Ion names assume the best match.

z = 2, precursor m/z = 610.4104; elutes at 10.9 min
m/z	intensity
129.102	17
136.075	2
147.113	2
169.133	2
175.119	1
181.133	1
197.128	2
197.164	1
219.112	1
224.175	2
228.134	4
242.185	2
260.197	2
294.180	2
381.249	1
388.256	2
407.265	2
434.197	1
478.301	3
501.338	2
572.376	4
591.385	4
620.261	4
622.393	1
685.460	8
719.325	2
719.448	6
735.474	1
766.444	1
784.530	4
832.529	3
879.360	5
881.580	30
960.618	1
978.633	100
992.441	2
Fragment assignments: 147.113 y1 | 260.197 y2 | 388.256 y3 | 501.338 y4 | 572.376 y5 | 685.460 y6 | 784.530 y7 | 881.580 y8 | 978.633 y9 | 242.185 b2 | 960.618 b9 | 129.102 y1-H2O | 224.175 b2-H2O | 169.133 PV-CO internal | 197.128 PV internal | 294.180 PPV internal | 381.249 PVLA internal | 407.265 LPPV internal | 478.301 PPVLA internal | 591.385 PPVLAI internal | 622.393 PVLAIQ internal
Candidate sequences:
  KLPPVLAIQLK	0.99
Precursor mass error: -0.1 ppm; Matched intensity: 84%; Backbone bonds with an ion: 9 of 10; Neutral mass: 1218.806 Da

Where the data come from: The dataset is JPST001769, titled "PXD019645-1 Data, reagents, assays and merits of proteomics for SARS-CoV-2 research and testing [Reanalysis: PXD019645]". Proteins were subjected to digestion with trypsin. What were the spectra measured on? Orbitrap Fusion Lumos.